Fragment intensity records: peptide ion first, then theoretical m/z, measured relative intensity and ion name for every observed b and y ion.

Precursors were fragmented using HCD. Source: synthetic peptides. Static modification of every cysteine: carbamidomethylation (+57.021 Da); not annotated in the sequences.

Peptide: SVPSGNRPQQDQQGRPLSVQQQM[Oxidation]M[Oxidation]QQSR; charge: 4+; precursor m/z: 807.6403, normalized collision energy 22
175.12	5	y1
187.11	52	b2
262.15	10	y2
284.16	2	b3
333.16	1	y5²⁺
390.21	8	y3
406.67	5	y6²⁺
470.70	9	y7²⁺
518.27	6	y4
534.73	11	y8²⁺
598.76	7	y9²⁺
615.98	4	b17³⁺
648.30	1	y10²⁺
665.30	8	y5
688.00	1	y17³⁺
711.84	1	b13²⁺
748.35	2	y12²⁺
806.07	2	b22³⁺
812.34	15	y6
855.09	3	b23³⁺
874.93	1	y14²⁺
923.47	8	b9
940.40	11	y7
953.12	5	y24³⁺
966.99	2	b18²⁺
982.13	9	y25³⁺
989.47	2	b26³⁺
1014.48	100	y26³⁺
1031.50	3	y17²⁺
1051.53	7	b10
1068.46	6	y8
1080.55	5	b20²⁺
1144.58	4	b21²⁺

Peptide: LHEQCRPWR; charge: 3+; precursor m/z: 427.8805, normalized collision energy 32
175.12	19	y1
229.63	3	y3²⁺
251.15	22	b2
361.20	2	y2
387.70	4	y5²⁺
451.72	24	y6²⁺
458.25	23	y3
516.25	100	y7²⁺
584.78	37	y8²⁺

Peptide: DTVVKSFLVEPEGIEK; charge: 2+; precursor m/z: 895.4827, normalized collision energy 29
147.11	23	y1
217.08	17	b2
276.16	19	y2
316.15	76	b3
415.22	39	b4
446.26	30	y4
543.31	12	b5
630.35	15	b6
672.36	100	y6
688.38	29	y12²⁺
737.91	21	y13²⁺
777.41	8	b7
801.40	38	y7
890.50	11	b8
900.47	48	y8
989.57	10	b9
1013.55	36	y9
1118.61	14	b10
1160.62	44	y10
1247.65	99	y11
1375.75	49	y12
1474.82	18	y13
1514.81	9	b14

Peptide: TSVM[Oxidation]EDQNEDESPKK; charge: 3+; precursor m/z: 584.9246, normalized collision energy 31
147.11	21	y1
189.09	52	b2
275.21	7	y2
352.18	12	y6²⁺
372.26	34	y3
435.19	15	b4
459.29	40	y4
473.73	10	y8²⁺
588.34	27	y5
595.27	12	y10²⁺
659.79	25	y11²⁺
679.26	14	b6
703.36	78	y6
733.31	100	y12²⁺
782.84	76	y13²⁺
826.36	29	y14²⁺
832.40	26	y7
921.36	8	b8
946.45	30	y8

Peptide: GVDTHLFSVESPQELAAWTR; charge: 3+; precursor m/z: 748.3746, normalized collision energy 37
157.10	15	b2
175.12	38	y1
272.12	4	b3
276.17	20	y2
462.25	28	y3
478.75	11	b9²⁺
510.23	28	b5
533.28	56	y4
536.28	30	y9²⁺
604.32	100	y5
623.31	51	b6
717.40	78	y6
770.38	36	b7
846.45	84	y7
857.42	28	b8
956.48	22	b9
974.51	40	y8
1071.56	47	y9
1085.53	18	b10
1158.59	16	y10
1172.56	17	b11

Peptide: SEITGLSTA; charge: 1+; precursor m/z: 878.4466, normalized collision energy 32
191.10	22	y2
217.08	99	b2
278.13	23	y3
330.17	58	b3
391.22	3	y4
431.21	38	b4
448.24	5	y5
488.24	100	b5
549.29	17	y6
601.32	38	b6
662.37	4	y7
688.35	9	b7

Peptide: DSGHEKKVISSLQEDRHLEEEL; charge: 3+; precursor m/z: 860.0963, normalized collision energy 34
132.10	47	y1
397.15	86	b4
497.77	46	b9²⁺
526.19	100	b5
541.29	25	b10²⁺
584.80	37	b11²⁺
654.28	32	b6
782.38	53	b7
881.45	36	b8
925.47	34	y7
973.99	58	b17²⁺
1030.53	38	b18²⁺
1040.50	34	y8
1169.54	63	y9
1297.60	66	y10

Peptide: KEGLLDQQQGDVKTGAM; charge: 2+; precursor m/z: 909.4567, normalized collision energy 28
150.06	8	y1
221.10	10	y2
258.14	19	b2
379.16	33	y4
428.25	25	b4
507.26	92	y5
541.33	43	b5
606.33	87	y6
606.80	23	b11²⁺
656.36	100	b6
720.38	12	b13²⁺
721.35	10	y7
770.90	99	b14²⁺
778.38	37	y8
780.89	10	y15²⁺
784.42	33	b7
799.41	35	b15²⁺
834.93	79	b16²⁺
845.41	23	y16²⁺
906.43	15	y9
912.48	32	b8
1034.49	18	y10
1040.54	29	b9
1097.56	9	b10
1162.55	29	y11
1212.59	82	b11
1277.58	29	y12
1311.65	62	b12
1390.66	9	y13
1439.75	16	b13

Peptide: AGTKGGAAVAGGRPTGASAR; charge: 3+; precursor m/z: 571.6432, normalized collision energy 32
129.07	2	b2
175.12	3	y1
230.11	2	b3
330.18	1	y7²⁺
357.20	1	b9²⁺
358.21	1	b4
415.23	3	b5
461.25	1	y5
465.25	2	y10²⁺
472.25	1	b6
500.77	5	y11²⁺
527.79	3	b13²⁺
543.29	1	b7
550.30	5	y12²⁺
585.82	10	y13²⁺
614.33	2	b8
621.34	5	y14²⁺
649.85	17	y15²⁺
655.35	1	b16²⁺
659.35	4	y7
678.36	100	y16²⁺
690.87	1	b17²⁺
713.39	1	b9
734.39	1	b18²⁺
742.41	10	y17²⁺
769.91	1	b19²⁺
784.43	1	b10
792.93	1	y18²⁺
821.44	1	y19²⁺

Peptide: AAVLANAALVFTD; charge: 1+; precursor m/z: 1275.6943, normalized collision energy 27
242.15	8	b3
355.23	20	b4
382.16	8	y3
426.27	23	b5
540.31	31	b6
594.31	57	y5
611.35	68	b7
665.35	87	y6
682.39	86	b8
795.47	100	b9
894.54	49	b10
1041.61	9	b11